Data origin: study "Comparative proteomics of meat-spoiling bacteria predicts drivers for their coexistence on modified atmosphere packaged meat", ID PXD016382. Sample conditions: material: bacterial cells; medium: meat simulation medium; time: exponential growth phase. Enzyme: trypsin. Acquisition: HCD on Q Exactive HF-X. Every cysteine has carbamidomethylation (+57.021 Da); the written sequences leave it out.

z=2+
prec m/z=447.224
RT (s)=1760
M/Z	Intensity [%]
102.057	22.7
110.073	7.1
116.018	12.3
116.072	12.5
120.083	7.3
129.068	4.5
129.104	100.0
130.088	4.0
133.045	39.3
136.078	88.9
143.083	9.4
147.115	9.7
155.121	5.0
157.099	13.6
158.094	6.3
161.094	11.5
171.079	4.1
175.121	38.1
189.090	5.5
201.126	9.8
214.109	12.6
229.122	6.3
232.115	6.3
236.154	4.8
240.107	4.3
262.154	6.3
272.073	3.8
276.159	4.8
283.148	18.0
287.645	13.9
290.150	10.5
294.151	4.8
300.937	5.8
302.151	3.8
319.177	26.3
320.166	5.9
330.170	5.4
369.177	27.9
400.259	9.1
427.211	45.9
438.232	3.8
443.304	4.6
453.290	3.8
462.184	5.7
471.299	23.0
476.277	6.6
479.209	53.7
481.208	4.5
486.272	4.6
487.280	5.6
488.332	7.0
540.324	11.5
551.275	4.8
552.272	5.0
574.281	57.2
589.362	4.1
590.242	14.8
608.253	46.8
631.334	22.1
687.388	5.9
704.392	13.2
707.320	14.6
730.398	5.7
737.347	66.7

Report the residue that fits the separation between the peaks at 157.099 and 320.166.
Delta = 163.067; match: tyrosine (Y) (residue mass 163.063).

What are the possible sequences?
GVYFHDR
Match confidence: probable
Lower-ranked matches: -

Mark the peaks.
y1 (175.121), y2 (290.150), y3 (427.211), y4 (574.281), y4 2+ (287.645), y5 (737.347), y5 2+ (369.177), b2 (157.099), b3 (320.166), y1-NH3 (158.094), b3-H2O (302.151), a2 (129.104), imm H (110.073), imm F (120.083), imm Y (136.078)

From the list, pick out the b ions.
b2 and b3.

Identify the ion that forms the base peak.
The m/z 129.104 peak is a2, meaning the first 2 residues (GV), charge 1+, minus CO.

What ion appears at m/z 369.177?
The ion at m/z 369.177 is y5 2+, corresponding to the last 5 residues (YFHDR), charge 2+.